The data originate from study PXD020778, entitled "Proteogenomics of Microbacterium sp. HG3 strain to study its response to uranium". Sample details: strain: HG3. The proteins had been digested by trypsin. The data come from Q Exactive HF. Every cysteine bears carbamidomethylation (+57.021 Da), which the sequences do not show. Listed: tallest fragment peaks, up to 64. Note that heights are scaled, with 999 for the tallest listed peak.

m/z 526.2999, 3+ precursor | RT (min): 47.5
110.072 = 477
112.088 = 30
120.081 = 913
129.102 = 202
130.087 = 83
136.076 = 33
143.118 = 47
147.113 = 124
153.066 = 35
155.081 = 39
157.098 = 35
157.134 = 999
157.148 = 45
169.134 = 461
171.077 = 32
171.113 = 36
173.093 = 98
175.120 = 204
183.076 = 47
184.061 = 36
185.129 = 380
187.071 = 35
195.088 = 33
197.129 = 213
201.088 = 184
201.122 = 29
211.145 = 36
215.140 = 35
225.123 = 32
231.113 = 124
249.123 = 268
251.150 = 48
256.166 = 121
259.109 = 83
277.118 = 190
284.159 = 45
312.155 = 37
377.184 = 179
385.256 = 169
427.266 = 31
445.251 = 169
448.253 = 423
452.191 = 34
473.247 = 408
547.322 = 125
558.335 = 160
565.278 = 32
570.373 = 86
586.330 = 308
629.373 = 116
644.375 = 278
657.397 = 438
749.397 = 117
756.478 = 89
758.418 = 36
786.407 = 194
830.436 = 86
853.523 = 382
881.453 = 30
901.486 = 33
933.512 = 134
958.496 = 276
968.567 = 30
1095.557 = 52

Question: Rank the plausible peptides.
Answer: ALAILHGAGEPVSVSR
Confidence: confident, 99%

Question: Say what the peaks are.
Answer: 175.120 = y1 | 448.253 = y4 | 547.322 = y5 | 644.375 = y6 | 830.436 = y8 | 958.496 = y10 | 1095.557 = y11 | 185.129 = b2 | 256.166 = b3 | 933.512 = b10 | 157.134 = a2 | 284.159 = PVS internal | 110.072 = Imm-H | 112.088 = Imm-R-NH3

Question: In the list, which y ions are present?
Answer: y1, y4, y5, y6, y8, y10 and y11.

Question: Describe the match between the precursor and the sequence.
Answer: Error +2.9 ppm vs. calculated m/z 526.2984.

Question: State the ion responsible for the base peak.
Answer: The signal at m/z 157.134 is annotated a2: the first 2 residues (AL), charge 1+, minus CO.